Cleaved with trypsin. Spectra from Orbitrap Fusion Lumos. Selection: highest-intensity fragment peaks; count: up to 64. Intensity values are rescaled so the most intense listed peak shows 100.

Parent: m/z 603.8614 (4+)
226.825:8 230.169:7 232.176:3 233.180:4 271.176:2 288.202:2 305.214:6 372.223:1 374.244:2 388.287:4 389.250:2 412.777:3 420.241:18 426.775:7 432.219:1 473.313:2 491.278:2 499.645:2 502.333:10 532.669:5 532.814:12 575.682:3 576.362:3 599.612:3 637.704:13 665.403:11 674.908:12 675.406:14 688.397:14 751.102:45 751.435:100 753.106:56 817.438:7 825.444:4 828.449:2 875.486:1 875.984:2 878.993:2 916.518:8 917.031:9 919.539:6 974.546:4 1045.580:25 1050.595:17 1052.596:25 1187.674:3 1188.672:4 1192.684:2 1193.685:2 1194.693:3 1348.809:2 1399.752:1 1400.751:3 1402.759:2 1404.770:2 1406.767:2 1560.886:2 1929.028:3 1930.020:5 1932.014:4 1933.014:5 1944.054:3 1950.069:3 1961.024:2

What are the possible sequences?
(tmtpro)-DK(tmtpro)PDK(tmtpro)VEGELTIR
Chance of being right: 99%

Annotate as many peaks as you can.
288.20 [y2], 389.25 [y3], 502.33 [y4], 688.40 [y6], 817.44 [y7], 1348.81 [y9], 674.91 [y9++], 1560.89 [y11], 420.24 [b1], 426.78 [b2++], 532.81 [b4++], 499.65 [b5+++], 532.67 [b6+++], 575.68 [b7+++], 637.70 [b9+++], 271.18 [y2-NH3], 372.22 [y3-NH3], 305.21 [whole tag], 675.41 [y9++ 13C]

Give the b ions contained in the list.
b1, b2, b4, b5, b6, b7 and b9.